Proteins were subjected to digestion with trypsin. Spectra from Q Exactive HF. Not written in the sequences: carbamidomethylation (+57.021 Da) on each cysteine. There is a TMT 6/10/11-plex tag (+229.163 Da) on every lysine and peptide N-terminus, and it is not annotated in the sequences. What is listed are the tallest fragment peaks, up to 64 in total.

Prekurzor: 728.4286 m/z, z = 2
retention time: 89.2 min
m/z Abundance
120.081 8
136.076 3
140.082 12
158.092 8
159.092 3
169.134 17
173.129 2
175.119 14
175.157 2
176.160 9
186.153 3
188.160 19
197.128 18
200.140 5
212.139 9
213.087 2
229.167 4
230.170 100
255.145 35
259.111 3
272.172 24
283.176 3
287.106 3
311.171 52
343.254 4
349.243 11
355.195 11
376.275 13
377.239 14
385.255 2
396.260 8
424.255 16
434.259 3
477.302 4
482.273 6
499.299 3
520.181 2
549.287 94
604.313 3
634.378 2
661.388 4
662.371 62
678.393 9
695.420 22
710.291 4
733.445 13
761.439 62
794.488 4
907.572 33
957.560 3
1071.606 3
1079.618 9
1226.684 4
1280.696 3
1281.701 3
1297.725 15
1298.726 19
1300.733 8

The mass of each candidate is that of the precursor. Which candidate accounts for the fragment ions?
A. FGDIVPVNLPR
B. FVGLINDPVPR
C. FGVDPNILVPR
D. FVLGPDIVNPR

Option: A; peptide: FGDIVPVNLPR. A count of matched b and y ions gives 15 for A, 4 for B, 5 for C and 4 for D.

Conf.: 0.99
Explained peaks:
Imm-F	120.081
y1-NH3	158.092
internal-VP-CO	169.134
y1	175.119
internal-VP	197.128
whole tag	230.170
y2-NH3	255.145
y2	272.172
internal-PVN	311.171
a1	349.243
b1	377.239
y3	385.255
internal-PVNL	424.255
b2	434.259
y4-NH3	482.273
y4	499.299
b3	549.287
a4	634.378
b4	662.371
y6-NH3	678.393
y6	695.420
a5	733.445
b5	761.439
y7	794.488
y8	907.572
b7	957.560
b8	1071.606
y10	1079.618